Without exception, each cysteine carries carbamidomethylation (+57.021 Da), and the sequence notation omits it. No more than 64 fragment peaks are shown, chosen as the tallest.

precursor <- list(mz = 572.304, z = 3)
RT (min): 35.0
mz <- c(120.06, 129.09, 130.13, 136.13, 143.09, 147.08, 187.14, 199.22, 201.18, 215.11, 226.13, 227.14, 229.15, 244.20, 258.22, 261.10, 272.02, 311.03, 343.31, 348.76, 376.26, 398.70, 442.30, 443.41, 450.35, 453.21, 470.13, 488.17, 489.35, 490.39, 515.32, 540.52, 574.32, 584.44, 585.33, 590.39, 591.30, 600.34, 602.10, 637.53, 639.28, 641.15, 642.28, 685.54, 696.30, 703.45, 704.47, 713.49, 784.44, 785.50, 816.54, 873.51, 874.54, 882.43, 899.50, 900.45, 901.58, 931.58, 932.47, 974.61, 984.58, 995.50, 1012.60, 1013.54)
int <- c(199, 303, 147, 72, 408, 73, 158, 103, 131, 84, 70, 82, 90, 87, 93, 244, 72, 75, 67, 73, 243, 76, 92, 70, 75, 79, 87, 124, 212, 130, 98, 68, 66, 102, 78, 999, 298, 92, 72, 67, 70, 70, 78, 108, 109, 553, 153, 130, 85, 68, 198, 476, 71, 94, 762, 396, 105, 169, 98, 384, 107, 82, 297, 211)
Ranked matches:
- KINNNEADLITLDGGK (prob. 99%)
Modifications: none | Share of listed intensity explained: 58% | Bonds covered: 10 of 15 | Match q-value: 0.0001 | Protein match: Transferrin (TF, A0A0N7ANC5) | Protein positions: 71-86 | Protein's organism: Exaiptasia diaphana | Measured neutral mass: 1713.890 Da
Assignments: 129.09 [y(1)-H2O]; 147.08 [y(1)]; 187.14 [y(2)-NH3]; 244.20 [y(3)-NH3]; 261.10 [y(3)]; 376.26 [y(4)]; 450.35 [b(8)++]; 489.35 [y(5)]; 584.44 [b(5)]; 590.39 [y(6)]; 591.30 [y(6) isotope]; 703.45 [y(7)]; 704.47 [y(7) isotope]; 713.49 [b(6)]; 784.44 [b(7)]; 816.54 [y(8)]; 882.43 [b(8)-NH3]; 899.50 [b(8)]; 900.45 [b(8) isotope]; 931.58 [y(9)]; 932.47 [y(9) isotope]; 984.58 [y(10)-H2O or a(9)]; 995.50 [b(9)-NH3]; 1012.60 [b(9)]; 1013.54 [b(9) isotope]

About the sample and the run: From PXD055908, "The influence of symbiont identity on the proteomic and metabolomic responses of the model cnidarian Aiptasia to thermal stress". Source species: Exaiptasia diaphana. Sample conditions: material: host tissue fraction (symbionts removed). Peptides were generated by digestion with trypsin. The peptide ions were fragmented by HCD; the mass spectrometer was Orbitrap Fusion Lumos. Fragments were measured at unit resolution, so match them within 0.5 m/z.